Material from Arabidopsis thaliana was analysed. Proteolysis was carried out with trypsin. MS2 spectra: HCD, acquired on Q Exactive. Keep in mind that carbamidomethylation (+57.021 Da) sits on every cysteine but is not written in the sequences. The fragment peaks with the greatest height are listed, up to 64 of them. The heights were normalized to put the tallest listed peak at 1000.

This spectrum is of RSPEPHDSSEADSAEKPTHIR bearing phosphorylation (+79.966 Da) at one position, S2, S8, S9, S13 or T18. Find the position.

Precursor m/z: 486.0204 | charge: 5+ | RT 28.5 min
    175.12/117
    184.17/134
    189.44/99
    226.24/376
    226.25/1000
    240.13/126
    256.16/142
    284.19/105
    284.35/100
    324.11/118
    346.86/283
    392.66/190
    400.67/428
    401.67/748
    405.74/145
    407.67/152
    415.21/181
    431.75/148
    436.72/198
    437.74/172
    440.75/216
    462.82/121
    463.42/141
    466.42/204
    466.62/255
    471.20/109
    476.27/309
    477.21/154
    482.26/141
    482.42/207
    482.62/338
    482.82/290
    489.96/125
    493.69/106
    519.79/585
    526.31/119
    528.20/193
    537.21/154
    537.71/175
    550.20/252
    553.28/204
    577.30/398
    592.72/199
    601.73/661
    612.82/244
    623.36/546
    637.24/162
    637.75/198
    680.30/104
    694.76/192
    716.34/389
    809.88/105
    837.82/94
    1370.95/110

The peptide is RS(+79.97)PEPHDSSEADSAEKPTHIR; the site is S2. b2 at 324.11, b6^2 at 392.66 and b4 at 550.20 can be explained by S2 but not by S8. Take b2 at 324.11, b6^2 at 392.66 and b4 at 550.20: this evidence fits S2 and not S9. S2, not S13, is consistent with y9^2 at 519.79, y10^2 at 577.30 and b10^2 at 601.73.

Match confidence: 99%
Identified fragments: [(175.12, "y1"), (526.31, "y4"), (623.36, "y5"), (440.75, "y7^2"), (476.27, "y8^2"), (519.79, "y9^2"), (346.86, "y9^3"), (577.30, "y10^2"), (612.82, "y11^2"), (324.11, "b2"), (550.20, "b4"), (392.66, "b6^2"), (493.69, "b8^2"), (537.21, "b9^2"), (601.73, "b10^2"), (637.24, "b11^2"), (694.76, "b12^2"), (431.75, "y7-18^2"), (528.20, "b9-18^2"), (592.72, "b10-18^2"), (466.42, "prec-98^5"), (482.42, "prec-18^5"), (482.62, "prec-17^5"), (466.62, "prec-98^5+i"), (482.82, "prec-17^5+i"), (537.71, "b9^2+i"), (637.75, "b11^2+i")]